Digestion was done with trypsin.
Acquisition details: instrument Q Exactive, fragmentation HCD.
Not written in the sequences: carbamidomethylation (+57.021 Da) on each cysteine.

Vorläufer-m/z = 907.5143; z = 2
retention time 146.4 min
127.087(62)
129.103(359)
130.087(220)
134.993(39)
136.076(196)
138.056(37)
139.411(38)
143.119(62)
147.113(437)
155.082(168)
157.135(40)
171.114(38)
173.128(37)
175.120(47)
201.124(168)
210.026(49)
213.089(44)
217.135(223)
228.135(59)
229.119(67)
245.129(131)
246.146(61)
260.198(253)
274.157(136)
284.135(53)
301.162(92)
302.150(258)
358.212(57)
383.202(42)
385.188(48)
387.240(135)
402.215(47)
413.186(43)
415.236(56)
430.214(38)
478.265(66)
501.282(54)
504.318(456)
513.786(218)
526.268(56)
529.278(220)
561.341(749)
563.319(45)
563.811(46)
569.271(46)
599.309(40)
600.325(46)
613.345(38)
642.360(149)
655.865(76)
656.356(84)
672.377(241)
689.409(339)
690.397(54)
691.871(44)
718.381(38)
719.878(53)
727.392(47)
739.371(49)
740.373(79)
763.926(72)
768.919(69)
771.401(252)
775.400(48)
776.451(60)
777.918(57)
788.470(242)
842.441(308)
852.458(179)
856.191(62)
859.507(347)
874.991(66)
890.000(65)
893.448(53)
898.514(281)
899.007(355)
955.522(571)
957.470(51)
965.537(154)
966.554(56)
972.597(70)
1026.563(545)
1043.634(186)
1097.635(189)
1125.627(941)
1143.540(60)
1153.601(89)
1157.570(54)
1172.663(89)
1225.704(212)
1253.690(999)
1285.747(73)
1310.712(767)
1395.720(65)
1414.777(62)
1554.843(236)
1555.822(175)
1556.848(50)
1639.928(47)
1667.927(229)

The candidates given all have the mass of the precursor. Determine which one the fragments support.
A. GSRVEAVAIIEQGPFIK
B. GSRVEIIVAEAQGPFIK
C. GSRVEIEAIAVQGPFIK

Answer: C (GSRVEIEAIAVQGPFIK). The number of matched b and y ions is 17 for A, 19 for B and 29 for C.

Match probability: 99%
Fragment matches: internal-GP-CO = 127.087, y1-H2O = 129.103, y1-NH3 = 130.087, internal-AV-CO = 143.119, y1 = 147.113, internal-GP = 155.082, internal-AV = 171.114, internal-VE-CO = 201.124, internal-PF-CO = 217.135, internal-VQ = 228.135, internal-VE = 229.119, internal-PF = 245.129, y2 = 260.198, b3-NH3 = 284.135, b3 = 301.162, internal-GPF = 302.150, internal-PFI = 358.212, b4-NH3 = 383.202, internal-GPFI = 415.236, b9^2+ = 478.265, a5 = 501.282, y4 = 504.318, b10^2+ = 513.786, b5 = 529.278, y5 = 561.341, b11^2+ = 563.319, b6 = 642.360, b13^2+ = 655.865, y6-NH3 = 672.377, y6 = 689.409, b15-H2O^2+ = 768.919, b7 = 771.401, b15^2+ = 777.918, y7 = 788.470, b8 = 842.441, y8 = 859.507, p-H2O^2+ = 898.514, p-NH3^2+ = 899.007, b9 = 955.522, y9 = 972.597, b10 = 1026.563, y10 = 1043.634, a11 = 1097.635, b11 = 1125.627, y11 = 1172.663, b12 = 1253.690, y12 = 1285.747, b13 = 1310.712, y13 = 1414.777, b15 = 1554.843, a16 = 1639.928, b16 = 1667.927